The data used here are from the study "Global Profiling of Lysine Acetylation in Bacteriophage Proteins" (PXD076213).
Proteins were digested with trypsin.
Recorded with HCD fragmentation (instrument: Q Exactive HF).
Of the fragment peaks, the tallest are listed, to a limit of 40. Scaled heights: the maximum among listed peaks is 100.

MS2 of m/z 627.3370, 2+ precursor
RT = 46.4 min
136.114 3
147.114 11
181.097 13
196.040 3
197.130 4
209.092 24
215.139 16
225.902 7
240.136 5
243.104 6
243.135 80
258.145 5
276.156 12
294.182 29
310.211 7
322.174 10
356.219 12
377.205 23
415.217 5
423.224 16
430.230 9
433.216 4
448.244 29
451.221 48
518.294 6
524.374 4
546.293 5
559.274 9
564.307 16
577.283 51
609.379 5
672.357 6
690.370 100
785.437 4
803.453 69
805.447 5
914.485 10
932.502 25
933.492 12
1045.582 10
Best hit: [Gln->pyro-Glu]-QPLELLEATEK
Confidence in the match: 0.99
Formula: C56H92N12O20
Theoretical neutral mass: 1252.6551 Da
Share of listed intensity explained: 90%
Cleavages seen: 9 of 10
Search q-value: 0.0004
Order taken from the database: Q1-P2
Ions assigned:
136.114 3 (?)
147.114 11 (y1)
181.097 13 (a2)
196.040 3 (?)
197.130 4 (?)
209.092 24 (b2)
215.139 16 (LE-28 internal)
225.902 7 (?)
240.136 5 (?)
243.104 6 (?)
243.135 80 (LE internal)
258.145 5 (y2-18)
276.156 12 (y2)
294.182 29 (a3)
310.211 7 (?)
322.174 10 (b3)
356.219 12 (LEL internal)
377.205 23 (y3)
415.217 5 (LEAT internal)
423.224 16 (a4)
430.230 9 (y4-18)
433.216 4 (?)
448.244 29 (y4)
451.221 48 (b4)
518.294 6 (?)
524.374 4 (?)
546.293 5 (b5-18)
559.274 9 (y5-18)
564.307 16 (b5)
577.283 51 (y5)
609.379 5 (?)
672.357 6 (y6-18)
690.370 100 (y6)
785.437 4 (y7-18)
803.453 69 (y7)
805.447 5 (?)
914.485 10 (y8-18)
932.502 25 (y8)
933.492 12 (?)
1045.582 10 (y9)